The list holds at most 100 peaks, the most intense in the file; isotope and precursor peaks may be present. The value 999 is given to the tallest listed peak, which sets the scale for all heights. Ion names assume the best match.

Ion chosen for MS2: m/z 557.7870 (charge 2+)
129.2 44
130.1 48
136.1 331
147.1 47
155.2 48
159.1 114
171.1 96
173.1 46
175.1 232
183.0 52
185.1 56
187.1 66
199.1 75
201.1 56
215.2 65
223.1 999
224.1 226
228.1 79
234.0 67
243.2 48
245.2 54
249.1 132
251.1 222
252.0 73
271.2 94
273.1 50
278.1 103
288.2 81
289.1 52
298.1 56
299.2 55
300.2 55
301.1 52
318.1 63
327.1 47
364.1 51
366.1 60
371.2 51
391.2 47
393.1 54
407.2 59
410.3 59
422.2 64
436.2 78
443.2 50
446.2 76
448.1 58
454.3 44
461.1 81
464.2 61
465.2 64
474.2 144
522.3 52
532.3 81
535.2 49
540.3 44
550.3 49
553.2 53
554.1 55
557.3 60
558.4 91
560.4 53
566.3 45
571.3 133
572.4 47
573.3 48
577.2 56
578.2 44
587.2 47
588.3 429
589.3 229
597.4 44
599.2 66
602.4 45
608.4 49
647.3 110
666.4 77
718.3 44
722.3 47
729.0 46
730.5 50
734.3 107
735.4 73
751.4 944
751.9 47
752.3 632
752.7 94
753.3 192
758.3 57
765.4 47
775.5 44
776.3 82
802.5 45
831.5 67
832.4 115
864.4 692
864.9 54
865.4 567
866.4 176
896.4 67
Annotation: 136.1 = Imm-Y, 159.1 = Imm-W, 175.1 = y1, 223.1 = a2, 251.1 = b2, 271.2 = y2-NH3, 288.2 = y2, 364.1 = b3, 474.2 = y3, 571.3 = y4-NH3, 572.4 = y4-NH3 13C, 588.3 = y4, 734.3 = y5-NH3, 751.4 = y5, 864.4 = y6
Match: SYIYNWIR
Confidence: 0.99
Modified residues: none; Chemical formula: C54H75N13O13; Monoisotopic mass: 1113.5607 Da; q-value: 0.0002; Source protein: Uncharacterized protein (Tery_0869, Q117Q0); Organism: Trichodesmium erythraeum; Residues whose order the peaks leave open: S1-Y2

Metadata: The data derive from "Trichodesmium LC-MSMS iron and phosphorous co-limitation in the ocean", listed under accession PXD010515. The sample was taken from Trichodesmium erythraeum IMS101. Digested with trypsin. Acquired on Orbitrap Fusion. Low-resolution MS/MS; allow 0.5 m/z on fragment masses.